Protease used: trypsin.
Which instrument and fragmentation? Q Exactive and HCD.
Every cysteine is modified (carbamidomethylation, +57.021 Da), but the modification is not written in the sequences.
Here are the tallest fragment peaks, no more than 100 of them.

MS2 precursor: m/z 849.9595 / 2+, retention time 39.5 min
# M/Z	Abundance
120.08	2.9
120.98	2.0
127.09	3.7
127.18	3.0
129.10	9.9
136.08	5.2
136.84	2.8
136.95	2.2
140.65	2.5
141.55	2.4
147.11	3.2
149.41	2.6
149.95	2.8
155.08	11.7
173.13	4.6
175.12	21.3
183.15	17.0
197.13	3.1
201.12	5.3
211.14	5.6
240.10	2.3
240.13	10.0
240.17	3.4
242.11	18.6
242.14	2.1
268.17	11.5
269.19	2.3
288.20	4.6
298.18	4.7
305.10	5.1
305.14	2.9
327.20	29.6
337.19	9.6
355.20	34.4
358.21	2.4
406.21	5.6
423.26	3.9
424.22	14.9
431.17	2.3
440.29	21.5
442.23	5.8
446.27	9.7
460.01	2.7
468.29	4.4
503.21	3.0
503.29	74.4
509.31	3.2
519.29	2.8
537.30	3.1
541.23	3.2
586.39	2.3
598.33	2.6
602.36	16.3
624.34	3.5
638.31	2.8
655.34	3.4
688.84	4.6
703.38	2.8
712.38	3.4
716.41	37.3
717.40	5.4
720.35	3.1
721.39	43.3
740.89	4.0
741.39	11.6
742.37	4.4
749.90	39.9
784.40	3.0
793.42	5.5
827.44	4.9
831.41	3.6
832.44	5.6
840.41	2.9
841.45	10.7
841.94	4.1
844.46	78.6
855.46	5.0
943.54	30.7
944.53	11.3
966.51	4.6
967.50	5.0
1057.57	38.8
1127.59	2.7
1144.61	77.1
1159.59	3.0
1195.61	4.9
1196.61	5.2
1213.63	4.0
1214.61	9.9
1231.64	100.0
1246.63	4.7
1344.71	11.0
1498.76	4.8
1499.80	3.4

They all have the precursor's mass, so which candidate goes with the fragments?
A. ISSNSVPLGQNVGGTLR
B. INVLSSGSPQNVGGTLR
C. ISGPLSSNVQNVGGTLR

C, peptide ISGPLSSNVQNVGGTLR. How many b and y ions does each candidate match? 12 for A, 12 for B and 20 for C.

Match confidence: 0.99
Peaks accounted for: y1 = 175.12, y2 = 288.20, y4 = 446.27, y5 = 503.29, y6 = 602.36, y7 = 716.41, y8 = 844.46, y9 = 943.54, y10 = 1057.57, y11 = 1144.61, y12 = 1231.64, y13 = 1344.71, y14(2+) = 721.39, y15(2+) = 749.90, y16(2+) = 793.42, b2 = 201.12, b4 = 355.20, b5 = 468.29, b9 = 855.46, b12 = 1196.61, y8-NH3 = 827.44, y11-NH3 = 1127.59, y12-H2O = 1213.63, y12-NH3 = 1214.61, y14-H2O(2+) = 712.38, y15-H2O(2+) = 740.89, y15-NH3(2+) = 741.39, y16-H2O(2+) = 784.40, b3-H2O = 240.13, b4-H2O = 337.19, b6-H2O = 537.30, b7-H2O = 624.34, a2 = 173.13, a4 = 327.20, a5 = 440.29, p-NH3(2+) = 841.45, internal-GP-CO = 127.09, internal-GP = 155.08, internal-PL-CO = 183.15, internal-PL = 211.14, internal-SGP = 242.11, internal-GPL = 268.17, internal-PLS = 298.18